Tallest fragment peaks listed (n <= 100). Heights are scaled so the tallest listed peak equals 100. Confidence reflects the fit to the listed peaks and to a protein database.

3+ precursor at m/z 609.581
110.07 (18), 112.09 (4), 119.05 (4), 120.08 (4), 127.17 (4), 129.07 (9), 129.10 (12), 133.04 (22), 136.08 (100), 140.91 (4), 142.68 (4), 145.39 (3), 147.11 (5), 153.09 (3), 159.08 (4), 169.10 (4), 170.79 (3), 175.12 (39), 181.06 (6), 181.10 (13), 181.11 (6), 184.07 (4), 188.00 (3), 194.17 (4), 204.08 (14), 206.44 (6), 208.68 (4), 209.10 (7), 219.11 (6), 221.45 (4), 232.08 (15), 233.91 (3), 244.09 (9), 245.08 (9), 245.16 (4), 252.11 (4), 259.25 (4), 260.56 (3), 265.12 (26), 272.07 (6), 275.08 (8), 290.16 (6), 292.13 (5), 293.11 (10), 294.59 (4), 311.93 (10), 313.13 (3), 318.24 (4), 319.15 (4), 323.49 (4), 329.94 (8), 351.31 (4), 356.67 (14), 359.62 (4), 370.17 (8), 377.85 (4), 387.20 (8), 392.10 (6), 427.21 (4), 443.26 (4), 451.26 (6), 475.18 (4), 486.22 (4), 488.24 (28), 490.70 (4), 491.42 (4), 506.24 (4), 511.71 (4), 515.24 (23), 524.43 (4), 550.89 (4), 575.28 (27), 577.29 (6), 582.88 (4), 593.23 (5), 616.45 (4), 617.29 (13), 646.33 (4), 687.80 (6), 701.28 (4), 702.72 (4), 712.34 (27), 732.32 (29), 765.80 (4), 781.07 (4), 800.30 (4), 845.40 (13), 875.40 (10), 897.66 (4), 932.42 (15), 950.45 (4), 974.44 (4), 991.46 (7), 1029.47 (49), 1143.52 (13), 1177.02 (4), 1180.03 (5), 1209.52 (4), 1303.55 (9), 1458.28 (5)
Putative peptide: YQ(deam)C(cam)AC(cam)NPGYHSTPDR
Match confidence: probable, 90%
Close rivals: YQC(cam)AC(cam)NPGYHSTPDR via the M+1 peak, outside chance, 10%
Calculated monoisotopic mass: 1825.7148 Da
Share of listed intensity explained: 55%
Source protein: Fibrillin-1 (FBN1, P35555)
Interpreted peaks, assuming the first:
* 136.08 = Y immonium
* 1029.47 = y9
* 175.12 = y1
* 488.24 = y4
* 575.28 = y5
* 712.34 = y6
* 265.12 = a2
* 515.24 = y9^2
* 133.04 = C(cam) immonium
* 110.07 = H immonium
* 932.42 = y8
* 232.08 = internal C(cam)A
* 204.08 = internal C(cam)A-28
* 356.67 = y6^2
* 1143.52 = y10
* 875.40 = y7
* 293.11 = b2
* 1303.55 = y11
* 387.20 = y3
* 370.17 = y3-17
* 275.08 = internal C(cam)N
* 392.10 = internal C(cam)AC(cam)
* 687.80 = y12^2
* 506.24 = y9-18^2
* 112.09 = R-17 immonium

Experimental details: Organism: Homo sapiens. Sample conditions: clinical group: histologically normal; time: adult; material: testis; extract: SDS-PAGE gel protein fractionation; method: gel fractionation, LTQ Orbitrap Elite; fraction: 01. Cleaved with trypsin. Fragmentation was done with HCD.